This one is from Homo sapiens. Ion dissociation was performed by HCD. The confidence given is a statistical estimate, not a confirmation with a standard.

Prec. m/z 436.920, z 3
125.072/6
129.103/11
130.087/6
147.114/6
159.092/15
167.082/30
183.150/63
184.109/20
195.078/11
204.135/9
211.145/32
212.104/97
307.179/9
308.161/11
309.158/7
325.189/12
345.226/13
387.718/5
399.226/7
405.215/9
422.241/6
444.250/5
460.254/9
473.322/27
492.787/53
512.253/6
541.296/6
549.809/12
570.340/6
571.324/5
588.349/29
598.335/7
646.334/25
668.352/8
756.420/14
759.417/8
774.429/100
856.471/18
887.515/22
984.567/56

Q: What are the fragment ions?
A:
Imm-W: 159.092
a2+: 183.150
internal PN-CO: 184.109
b2+: 211.145
internal PN: 212.104
b3-H2O+: 307.179
b3-NH3+: 308.161
internal PNP: 309.158
b3+: 325.189
y6++: 387.718
y10+++: 399.226
b4-NH3+: 405.215
b4+: 422.241
y4+: 473.322
y8++: 492.787
internal PLWD: 512.253
y9-NH3++: 541.296
y9++: 549.809
y5-H2O+: 570.340
y5-NH3+: 571.324
y5+: 588.349
y10++: 598.335
internal PLWDR: 668.352
y6-H2O+: 756.420
y6+: 774.429
y7+: 887.515
y8+: 984.567

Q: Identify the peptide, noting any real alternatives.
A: LPNPLWDRGKI
Chance of being right: 99%